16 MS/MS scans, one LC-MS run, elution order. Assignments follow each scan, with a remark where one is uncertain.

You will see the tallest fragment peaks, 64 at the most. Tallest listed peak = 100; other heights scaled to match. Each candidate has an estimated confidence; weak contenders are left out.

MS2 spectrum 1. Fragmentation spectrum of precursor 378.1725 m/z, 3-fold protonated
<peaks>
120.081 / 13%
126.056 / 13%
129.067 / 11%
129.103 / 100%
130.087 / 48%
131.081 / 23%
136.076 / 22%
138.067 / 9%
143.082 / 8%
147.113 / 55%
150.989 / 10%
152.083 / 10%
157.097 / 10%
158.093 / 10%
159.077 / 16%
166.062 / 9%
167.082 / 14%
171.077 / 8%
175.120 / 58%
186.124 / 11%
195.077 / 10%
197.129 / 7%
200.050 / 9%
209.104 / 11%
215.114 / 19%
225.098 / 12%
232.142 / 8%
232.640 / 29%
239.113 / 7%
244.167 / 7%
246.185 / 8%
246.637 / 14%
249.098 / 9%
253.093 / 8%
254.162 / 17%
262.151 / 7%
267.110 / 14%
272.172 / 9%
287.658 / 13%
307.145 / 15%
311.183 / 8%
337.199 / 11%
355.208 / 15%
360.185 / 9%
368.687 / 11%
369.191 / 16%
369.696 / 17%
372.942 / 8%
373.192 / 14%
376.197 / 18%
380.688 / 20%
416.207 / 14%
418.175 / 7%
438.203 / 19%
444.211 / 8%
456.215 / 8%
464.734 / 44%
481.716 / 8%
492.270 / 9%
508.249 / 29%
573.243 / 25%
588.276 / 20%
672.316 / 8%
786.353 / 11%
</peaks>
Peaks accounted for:
  147.113 y(1)
  307.145 y(2)
  573.243 y(4)
  672.316 y(5)
  786.353 y(6)
  444.211 y(7)^2
  159.077 b(2)
  129.103 y(1)-H2O
  130.087 y(1)-NH3
  418.175 y(3)-H2O
  131.081 a(2)
Best hit: ASSTNVHEC(+57.02)K 0.98
Likely also present: RPTHSPSRPDNSR, 4+, precursor 377.44. Ions: y(1) 175.120, b(2) 254.162, y(2) 262.151, b(3) 355.208, y(3) 376.197, b(4) 492.270, y(5) 588.276

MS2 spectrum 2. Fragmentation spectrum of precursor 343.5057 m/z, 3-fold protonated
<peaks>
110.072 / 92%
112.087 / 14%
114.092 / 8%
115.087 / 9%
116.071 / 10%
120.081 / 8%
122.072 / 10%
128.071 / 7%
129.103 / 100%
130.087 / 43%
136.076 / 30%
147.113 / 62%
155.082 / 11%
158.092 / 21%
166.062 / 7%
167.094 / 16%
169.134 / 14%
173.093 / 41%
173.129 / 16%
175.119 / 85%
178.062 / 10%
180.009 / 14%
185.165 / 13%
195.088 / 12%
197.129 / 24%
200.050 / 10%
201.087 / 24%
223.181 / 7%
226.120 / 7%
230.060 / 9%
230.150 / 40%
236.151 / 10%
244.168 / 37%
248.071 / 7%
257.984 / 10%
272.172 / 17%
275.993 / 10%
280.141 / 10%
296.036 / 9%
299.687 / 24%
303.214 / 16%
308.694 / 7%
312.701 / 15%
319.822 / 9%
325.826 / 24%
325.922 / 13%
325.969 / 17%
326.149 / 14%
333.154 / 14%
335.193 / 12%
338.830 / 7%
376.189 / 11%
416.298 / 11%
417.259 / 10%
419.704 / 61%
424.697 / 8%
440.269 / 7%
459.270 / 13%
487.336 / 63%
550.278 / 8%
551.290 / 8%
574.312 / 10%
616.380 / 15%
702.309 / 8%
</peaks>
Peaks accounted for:
  147.113 y(1)
  335.193 y(3)
  702.309 y(6)
  129.103 y(1)-H2O
  130.087 y(1)-NH3
  230.150 y(2)-H2O
  116.071 y(2)-NH3^2
  185.165 a(2)
  326.149 internal HST
  110.072 imm H
Best hit: IVNDDHSTK 0.35; or other 0.65

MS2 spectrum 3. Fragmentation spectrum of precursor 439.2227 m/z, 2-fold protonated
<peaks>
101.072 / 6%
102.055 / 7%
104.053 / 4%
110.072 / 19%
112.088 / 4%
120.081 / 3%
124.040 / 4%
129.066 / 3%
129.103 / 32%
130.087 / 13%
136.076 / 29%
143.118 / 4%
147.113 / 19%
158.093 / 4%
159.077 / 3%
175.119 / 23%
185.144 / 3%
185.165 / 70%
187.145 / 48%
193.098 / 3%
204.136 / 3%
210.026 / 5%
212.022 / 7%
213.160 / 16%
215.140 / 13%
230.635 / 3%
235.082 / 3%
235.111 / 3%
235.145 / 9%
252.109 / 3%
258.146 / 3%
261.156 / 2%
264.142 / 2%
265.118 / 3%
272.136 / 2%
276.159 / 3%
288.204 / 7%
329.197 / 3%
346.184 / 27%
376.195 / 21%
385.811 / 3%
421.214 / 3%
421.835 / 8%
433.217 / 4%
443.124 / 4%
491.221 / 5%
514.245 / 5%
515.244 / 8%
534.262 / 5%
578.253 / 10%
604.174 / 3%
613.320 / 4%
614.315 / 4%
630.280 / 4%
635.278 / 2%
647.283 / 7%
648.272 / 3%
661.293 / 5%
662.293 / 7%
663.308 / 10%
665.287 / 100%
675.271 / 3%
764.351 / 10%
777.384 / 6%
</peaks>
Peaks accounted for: none made
Best hit: not identified
Part of the spectrum fits: LVSSDSNR, 2+, precursor 439.22. Ions: y(1) 175.119, b(2) 213.160, y(3) 376.195, y(4) 491.221, y(5) 578.253, y(6) 665.287, y(7) 764.351

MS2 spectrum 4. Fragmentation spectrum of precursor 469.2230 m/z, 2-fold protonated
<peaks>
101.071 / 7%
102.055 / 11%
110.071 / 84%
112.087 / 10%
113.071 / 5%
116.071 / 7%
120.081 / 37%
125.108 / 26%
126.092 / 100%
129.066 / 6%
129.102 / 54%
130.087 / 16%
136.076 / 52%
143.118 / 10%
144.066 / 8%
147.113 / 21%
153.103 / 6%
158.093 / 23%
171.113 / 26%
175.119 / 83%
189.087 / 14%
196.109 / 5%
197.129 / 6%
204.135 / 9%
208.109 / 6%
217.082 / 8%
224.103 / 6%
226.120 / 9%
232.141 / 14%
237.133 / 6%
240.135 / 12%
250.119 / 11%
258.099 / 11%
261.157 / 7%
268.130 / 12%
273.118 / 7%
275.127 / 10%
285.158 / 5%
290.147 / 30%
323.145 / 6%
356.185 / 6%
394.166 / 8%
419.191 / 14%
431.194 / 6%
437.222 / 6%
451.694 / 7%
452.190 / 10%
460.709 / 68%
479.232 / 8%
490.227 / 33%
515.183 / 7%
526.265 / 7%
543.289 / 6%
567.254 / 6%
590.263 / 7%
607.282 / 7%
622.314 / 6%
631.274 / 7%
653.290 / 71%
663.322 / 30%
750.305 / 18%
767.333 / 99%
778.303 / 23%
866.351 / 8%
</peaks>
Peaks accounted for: none made
Best hit: unknown

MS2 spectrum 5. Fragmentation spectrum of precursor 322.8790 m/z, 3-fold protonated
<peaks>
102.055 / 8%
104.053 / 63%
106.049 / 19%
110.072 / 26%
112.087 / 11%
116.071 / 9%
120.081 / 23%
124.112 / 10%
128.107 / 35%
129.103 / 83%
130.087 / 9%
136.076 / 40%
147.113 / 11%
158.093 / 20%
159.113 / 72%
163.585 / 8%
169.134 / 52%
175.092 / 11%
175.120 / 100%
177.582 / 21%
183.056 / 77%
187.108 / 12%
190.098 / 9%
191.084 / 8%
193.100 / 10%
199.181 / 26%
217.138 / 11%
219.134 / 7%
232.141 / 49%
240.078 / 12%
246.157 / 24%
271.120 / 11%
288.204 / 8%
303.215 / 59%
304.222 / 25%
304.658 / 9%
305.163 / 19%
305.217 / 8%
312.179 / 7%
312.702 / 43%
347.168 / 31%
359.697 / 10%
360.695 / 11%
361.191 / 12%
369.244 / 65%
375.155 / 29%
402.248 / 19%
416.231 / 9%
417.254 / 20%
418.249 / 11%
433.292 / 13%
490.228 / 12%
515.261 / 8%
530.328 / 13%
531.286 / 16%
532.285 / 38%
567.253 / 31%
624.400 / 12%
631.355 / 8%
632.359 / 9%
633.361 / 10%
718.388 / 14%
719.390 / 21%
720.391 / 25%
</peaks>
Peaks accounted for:
  175.120 y(1)
  624.400 y(5)
  312.702 y(5)^2
  369.244 y(6)^2
  433.292 y(7)^2
  158.093 y(1)-NH3
  112.087 imm R-NH3
Best hit: TKLPVRPR 0.65; or other 0.35

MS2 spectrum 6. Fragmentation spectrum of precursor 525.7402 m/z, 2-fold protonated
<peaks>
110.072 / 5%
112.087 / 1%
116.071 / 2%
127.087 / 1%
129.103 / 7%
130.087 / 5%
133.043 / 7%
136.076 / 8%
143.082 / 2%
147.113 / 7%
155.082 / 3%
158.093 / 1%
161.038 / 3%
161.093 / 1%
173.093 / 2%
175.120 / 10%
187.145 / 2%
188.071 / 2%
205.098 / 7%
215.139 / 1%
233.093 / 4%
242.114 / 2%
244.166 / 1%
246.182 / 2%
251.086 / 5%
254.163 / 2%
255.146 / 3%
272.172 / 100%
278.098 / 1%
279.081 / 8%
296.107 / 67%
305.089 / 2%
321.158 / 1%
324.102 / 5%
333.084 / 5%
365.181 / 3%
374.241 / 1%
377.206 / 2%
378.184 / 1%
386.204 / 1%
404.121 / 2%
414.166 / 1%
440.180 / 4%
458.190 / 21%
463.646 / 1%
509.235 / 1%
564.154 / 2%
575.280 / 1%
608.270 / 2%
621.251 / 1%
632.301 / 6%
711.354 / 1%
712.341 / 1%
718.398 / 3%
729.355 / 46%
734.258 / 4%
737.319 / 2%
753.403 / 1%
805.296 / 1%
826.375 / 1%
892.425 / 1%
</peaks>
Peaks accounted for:
  147.113 y(1)
  378.184 y(3)
  608.270 y(5)
  737.319 y(6)
  129.103 y(1)-H2O
  130.087 y(1)-NH3
  173.093 a(2)
  133.043 imm C(cam)
Best hit: EALETEC(+57.02)AK 0.45; or other 0.55

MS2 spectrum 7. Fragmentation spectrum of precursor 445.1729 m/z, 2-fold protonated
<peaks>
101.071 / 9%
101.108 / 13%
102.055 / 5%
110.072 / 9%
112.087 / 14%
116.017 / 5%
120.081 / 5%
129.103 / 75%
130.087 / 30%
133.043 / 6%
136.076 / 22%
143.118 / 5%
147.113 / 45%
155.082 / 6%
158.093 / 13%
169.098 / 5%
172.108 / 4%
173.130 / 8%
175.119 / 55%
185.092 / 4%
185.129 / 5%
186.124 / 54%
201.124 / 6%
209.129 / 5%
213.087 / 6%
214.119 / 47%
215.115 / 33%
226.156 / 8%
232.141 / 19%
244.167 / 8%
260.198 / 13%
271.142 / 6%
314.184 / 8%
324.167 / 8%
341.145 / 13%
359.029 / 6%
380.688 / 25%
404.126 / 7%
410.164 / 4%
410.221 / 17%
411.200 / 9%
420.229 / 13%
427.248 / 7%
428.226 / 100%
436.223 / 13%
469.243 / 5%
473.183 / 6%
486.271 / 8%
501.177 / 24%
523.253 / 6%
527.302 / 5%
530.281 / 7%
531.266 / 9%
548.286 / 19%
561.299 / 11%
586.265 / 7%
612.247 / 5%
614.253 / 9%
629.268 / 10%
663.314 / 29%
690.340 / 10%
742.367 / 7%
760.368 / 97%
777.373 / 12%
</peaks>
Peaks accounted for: none made
Best hit: unassigned

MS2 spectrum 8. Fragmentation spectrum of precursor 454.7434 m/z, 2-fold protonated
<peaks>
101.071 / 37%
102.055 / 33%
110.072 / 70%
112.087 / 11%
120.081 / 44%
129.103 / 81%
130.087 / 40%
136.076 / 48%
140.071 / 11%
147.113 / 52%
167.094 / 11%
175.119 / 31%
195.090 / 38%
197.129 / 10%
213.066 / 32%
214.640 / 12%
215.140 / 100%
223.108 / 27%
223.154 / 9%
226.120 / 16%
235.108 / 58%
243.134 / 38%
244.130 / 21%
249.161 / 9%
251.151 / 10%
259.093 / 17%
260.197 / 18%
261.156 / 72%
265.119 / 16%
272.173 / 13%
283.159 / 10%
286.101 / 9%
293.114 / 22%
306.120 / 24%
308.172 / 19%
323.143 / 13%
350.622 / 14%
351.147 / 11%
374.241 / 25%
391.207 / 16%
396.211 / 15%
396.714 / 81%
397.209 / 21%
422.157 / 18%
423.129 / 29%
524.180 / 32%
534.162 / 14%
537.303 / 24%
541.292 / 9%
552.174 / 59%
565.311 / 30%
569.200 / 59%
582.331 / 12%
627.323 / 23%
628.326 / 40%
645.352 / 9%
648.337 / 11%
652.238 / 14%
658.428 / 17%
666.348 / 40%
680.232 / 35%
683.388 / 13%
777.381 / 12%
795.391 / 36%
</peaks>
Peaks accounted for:
  147.113 y(1)
  261.156 y(2)
  374.241 y(3)
  537.303 y(4)
  666.348 y(5)
  795.391 y(6)
  243.134 b(2)
  129.103 y(1)-H2O
  130.087 y(1)-NH3
  244.130 y(2)-NH3
  777.381 y(6)-H2O
  215.140 a(2)
  422.157 internal EEY
  102.055 imm E
  136.076 imm Y
Best hit: LEEYINK 0.90

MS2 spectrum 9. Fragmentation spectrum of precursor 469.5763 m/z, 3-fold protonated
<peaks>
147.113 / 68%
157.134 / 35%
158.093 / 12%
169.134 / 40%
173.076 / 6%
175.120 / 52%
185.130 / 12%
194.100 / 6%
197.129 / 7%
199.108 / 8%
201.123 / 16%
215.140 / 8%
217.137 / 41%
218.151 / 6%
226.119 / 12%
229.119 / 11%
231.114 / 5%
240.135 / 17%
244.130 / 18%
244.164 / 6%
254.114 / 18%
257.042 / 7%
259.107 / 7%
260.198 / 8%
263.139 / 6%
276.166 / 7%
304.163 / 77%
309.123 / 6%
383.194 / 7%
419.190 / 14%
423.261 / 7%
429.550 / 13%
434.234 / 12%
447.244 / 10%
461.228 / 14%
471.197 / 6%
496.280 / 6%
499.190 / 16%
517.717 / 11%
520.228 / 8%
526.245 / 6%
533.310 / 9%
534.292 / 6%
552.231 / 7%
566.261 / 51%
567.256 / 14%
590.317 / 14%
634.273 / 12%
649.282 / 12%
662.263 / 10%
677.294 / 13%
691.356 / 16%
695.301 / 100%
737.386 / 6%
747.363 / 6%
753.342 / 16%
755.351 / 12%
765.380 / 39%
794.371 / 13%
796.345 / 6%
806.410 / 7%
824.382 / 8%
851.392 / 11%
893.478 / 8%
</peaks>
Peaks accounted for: none made
Best hit: unassigned
Part of the spectrum fits: SGVEFDER, 2+, precursor 469.71. Ions: y(1) 175.120, b(3) 244.130, y(2) 304.163, y(3) 419.190, y(4) 566.261, y(5) 695.301, y(6) 794.371, y(7) 851.392

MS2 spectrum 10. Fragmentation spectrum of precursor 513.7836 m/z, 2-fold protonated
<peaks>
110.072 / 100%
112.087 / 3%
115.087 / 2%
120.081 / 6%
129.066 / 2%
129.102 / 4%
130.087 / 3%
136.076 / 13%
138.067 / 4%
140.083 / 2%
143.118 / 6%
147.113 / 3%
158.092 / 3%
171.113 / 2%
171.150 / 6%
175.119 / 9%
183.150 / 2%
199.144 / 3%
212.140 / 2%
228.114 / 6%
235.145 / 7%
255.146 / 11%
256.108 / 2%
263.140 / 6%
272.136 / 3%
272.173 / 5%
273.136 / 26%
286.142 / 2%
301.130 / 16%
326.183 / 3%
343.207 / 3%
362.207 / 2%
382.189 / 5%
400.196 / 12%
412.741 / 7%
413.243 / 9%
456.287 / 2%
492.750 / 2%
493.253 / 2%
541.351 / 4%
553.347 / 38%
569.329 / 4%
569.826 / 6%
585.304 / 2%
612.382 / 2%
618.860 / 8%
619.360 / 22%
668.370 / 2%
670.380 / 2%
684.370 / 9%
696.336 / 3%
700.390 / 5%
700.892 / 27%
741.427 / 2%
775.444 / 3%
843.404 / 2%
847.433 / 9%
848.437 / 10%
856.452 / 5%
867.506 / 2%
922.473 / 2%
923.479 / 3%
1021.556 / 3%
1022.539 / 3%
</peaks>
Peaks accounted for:
  175.119 y(1)
  541.351 y(5)
  670.380 y(6)
  741.427 y(7)
  856.452 y(8)
  171.113 b(2)
  286.142 b(3)
  158.092 y(1)-NH3
  362.207 y(7)-H2O^2
  143.118 a(2)
  112.087 imm R-NH3
Best hit: AVDAEGPLVR 0.80; or other 0.20
Likely also present: HYVVVDRDPIAPR, 3+, precursor 512.95. Ions: y(2) 272.173, b(2) 301.130, y(3) 343.207, b(3) 400.196, y(5) 553.347, y(6) 668.370

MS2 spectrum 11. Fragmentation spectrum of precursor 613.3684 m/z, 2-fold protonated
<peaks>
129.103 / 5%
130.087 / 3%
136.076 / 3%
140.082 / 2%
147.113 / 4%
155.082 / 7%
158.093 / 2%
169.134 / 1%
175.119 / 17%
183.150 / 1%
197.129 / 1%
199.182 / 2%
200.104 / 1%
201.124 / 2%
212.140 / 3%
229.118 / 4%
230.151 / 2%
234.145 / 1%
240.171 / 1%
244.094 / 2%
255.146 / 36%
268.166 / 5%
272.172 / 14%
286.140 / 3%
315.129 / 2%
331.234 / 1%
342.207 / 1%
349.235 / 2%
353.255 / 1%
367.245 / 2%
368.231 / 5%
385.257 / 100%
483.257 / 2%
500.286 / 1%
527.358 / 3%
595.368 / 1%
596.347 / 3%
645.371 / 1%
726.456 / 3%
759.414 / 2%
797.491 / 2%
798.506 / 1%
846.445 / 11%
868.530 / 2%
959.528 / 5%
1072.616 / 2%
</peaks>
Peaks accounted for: none made
Best hit: none found
Part of the spectrum fits: LDGAAAGAAPVLAK, 2+, precursor 612.85. Ions: y(1) 147.113, b(2) 229.118, b(3) 286.140, y(3) 331.234, y(5) 527.358, y(8) 726.456, y(9) 797.491, y(10) 868.530

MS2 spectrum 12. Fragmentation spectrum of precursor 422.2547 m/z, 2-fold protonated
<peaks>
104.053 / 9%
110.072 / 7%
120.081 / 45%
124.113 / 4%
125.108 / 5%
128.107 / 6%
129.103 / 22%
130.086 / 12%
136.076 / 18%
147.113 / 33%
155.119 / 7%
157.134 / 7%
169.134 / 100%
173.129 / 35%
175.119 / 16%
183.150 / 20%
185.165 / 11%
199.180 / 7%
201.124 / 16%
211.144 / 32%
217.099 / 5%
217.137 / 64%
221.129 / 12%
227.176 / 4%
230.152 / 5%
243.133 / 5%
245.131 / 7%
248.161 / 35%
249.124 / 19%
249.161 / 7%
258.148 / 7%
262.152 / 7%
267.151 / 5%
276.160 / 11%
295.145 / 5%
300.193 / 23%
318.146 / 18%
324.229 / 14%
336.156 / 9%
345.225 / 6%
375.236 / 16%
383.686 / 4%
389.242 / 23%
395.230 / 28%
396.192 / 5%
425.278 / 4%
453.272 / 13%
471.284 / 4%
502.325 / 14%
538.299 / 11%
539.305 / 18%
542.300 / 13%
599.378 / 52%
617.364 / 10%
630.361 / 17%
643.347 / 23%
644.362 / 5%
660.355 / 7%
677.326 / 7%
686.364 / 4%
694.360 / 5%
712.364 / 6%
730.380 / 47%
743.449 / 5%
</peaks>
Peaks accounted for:
  147.113 y(1)
  276.160 y(2)
  389.242 y(3)
  502.325 y(4)
  599.378 y(5)
  300.193 y(5)^2
  245.131 b(2)
  129.103 y(1)-H2O
  130.086 y(1)-NH3
  258.148 y(2)-H2O
  217.137 a(2)
  324.229 internal PLL
  453.272 internal PLLE
  104.053 imm M
Best hit: LMPLLEK 0.80; or other 0.20

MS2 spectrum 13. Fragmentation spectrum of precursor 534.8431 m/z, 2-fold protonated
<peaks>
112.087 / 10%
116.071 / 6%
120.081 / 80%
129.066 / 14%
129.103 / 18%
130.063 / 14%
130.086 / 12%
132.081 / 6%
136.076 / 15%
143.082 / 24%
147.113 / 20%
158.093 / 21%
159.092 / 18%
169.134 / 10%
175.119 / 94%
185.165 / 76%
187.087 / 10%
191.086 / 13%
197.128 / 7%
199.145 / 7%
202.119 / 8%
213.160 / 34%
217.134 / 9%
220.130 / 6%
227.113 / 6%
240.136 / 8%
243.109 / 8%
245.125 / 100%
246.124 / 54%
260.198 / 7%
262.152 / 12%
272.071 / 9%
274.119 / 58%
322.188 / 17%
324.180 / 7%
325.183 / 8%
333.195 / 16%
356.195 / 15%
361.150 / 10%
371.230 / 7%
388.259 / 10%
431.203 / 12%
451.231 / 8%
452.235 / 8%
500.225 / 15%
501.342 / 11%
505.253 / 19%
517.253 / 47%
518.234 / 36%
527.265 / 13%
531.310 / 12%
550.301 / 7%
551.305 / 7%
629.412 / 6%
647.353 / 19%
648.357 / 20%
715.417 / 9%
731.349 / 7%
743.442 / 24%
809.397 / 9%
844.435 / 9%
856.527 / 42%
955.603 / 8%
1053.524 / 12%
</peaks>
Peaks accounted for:
  147.113 y(1)
  260.198 y(2)
  388.259 y(3)
  501.342 y(4)
  743.442 y(6)
  856.527 y(7)
  955.603 y(8)
  213.160 b(2)
  129.103 y(1)-H2O
  130.086 y(1)-NH3
  371.230 y(3)-NH3
  185.165 a(2)
  356.195 internal LNQ
Best hit: IVLNQIQLK 0.98

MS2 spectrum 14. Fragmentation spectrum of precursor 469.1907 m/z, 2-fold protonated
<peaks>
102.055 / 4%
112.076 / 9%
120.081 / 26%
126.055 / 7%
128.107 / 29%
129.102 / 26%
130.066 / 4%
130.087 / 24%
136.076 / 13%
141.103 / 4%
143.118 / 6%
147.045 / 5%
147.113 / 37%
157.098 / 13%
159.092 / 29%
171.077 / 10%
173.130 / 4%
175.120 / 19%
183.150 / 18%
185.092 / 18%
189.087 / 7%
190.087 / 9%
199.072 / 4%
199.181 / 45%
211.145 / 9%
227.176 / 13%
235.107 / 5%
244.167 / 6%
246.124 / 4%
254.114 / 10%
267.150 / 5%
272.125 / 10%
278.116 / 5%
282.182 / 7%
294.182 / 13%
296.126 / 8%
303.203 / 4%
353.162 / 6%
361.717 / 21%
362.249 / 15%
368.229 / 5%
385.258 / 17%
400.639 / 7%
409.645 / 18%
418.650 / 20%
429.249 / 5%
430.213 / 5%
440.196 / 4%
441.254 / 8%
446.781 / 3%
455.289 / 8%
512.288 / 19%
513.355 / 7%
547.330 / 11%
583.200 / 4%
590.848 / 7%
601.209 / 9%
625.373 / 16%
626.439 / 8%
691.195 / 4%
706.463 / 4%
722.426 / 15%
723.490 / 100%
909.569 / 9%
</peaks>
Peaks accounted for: none made
Best hit: no reliable match

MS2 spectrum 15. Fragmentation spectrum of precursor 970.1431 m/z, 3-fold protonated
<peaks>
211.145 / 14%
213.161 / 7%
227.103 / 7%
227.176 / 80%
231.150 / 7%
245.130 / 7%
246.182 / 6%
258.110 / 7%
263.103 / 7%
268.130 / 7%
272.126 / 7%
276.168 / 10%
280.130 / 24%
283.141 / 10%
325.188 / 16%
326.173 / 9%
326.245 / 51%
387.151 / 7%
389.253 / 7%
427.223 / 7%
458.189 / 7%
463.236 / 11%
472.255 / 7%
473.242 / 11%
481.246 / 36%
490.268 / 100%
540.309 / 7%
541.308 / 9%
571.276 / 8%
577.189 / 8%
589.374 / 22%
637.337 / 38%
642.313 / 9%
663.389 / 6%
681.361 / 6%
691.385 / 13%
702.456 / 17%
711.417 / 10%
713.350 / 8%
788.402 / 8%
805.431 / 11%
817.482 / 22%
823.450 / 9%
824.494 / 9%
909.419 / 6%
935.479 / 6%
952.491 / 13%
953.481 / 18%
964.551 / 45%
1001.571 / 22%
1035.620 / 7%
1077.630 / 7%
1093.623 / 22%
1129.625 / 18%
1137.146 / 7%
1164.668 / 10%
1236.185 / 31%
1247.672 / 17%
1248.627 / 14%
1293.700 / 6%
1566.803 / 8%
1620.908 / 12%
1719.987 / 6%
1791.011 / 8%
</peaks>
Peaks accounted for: none made
Best hit: no peptide assigned

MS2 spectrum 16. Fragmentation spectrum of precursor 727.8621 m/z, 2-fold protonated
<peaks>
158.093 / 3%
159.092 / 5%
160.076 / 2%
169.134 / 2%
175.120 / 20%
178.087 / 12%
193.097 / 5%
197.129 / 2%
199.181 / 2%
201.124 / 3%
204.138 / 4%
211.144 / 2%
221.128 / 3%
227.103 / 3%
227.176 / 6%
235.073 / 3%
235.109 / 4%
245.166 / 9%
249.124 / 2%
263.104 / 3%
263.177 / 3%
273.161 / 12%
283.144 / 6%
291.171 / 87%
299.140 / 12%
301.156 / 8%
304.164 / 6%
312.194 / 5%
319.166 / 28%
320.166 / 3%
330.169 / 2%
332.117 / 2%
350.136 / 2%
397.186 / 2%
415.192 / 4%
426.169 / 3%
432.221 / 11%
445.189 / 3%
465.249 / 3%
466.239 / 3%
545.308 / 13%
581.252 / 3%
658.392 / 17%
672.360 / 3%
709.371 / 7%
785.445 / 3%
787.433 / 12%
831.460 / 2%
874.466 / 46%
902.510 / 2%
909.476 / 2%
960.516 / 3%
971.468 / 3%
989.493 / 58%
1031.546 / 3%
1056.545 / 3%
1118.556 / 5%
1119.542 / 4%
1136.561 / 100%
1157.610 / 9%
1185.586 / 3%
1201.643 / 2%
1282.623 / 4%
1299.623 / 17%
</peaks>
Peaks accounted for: none made
Best hit: no reliable match

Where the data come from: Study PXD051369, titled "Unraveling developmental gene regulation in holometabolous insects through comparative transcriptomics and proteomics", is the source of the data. The specimen is from Bombyx mori. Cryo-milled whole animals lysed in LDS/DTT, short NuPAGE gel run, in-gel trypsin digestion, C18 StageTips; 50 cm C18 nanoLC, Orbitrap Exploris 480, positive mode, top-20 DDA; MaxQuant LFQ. Sample conditions: material: whole animal; time: pupa, day 3 post-pupation; stage: pupa. The proteins had been digested by trypsin. Instrument and fragmentation method: Orbitrap Exploris 480, HCD.